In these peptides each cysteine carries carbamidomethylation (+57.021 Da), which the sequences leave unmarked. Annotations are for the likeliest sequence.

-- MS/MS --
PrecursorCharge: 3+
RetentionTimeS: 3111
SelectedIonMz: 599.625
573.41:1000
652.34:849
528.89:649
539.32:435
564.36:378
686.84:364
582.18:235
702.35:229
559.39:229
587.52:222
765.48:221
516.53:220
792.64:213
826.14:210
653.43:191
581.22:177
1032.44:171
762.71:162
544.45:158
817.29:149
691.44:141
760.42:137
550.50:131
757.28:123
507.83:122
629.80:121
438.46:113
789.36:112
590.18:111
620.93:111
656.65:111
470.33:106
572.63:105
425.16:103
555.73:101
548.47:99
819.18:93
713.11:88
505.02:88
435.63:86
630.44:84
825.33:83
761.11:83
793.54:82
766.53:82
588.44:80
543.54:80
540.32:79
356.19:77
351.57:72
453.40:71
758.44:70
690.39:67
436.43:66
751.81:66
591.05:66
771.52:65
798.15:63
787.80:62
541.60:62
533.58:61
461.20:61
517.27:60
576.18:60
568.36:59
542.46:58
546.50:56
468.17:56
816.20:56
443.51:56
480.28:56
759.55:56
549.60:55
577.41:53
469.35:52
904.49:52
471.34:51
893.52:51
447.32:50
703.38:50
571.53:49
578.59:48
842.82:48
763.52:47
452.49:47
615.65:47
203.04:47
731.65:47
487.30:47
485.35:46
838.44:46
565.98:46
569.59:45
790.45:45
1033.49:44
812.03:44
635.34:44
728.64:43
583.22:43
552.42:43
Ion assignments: 425.16 -> y3, 539.32 -> y4, 652.34 -> y5, 765.48 -> y6, 893.52 -> y7, 447.32 -> y7^2, 505.02 -> y8^2, 548.47 -> y9^2, 702.35 -> b5, 789.36 -> b6, 904.49 -> b7, 1032.44 -> b8, 573.41 -> b9^2, 629.80 -> b10^2, 686.84 -> b11^2, 760.42 -> b12^2, 826.14 -> b13^2, 635.34 -> y5-NH3, 507.83 -> b8-H2O^2, 564.36 -> b9-H2O^2, 620.93 -> b10-H2O^2, 540.32 -> y4 isotope, 653.43 -> y5 isotope, 703.38 -> b5 isotope, 766.53 -> y6 isotope, 790.45 -> b6 isotope, 1033.49 -> b8 isotope
Proposed sequence: REETWSDQILNFMK
Reliability: 0.99
Mods: none | Formula: C79H121N21O25S | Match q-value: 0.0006 | Measured neutral mass: 1795.853 Da | Residues the ladder does not order: R1-W5

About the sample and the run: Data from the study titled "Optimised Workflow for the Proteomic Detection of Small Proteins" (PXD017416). Origin (species): Bacillus subtilis subsp. subtilis str. 168. Conditions of this sample: strain: 168 trp+; material: cells (intracellular proteins); extract: Lys-C digest; method: LTQ Orbitrap Elite, CID. How were the ions fragmented? By CID. Expect fragment mass errors of up to 0.5 m/z.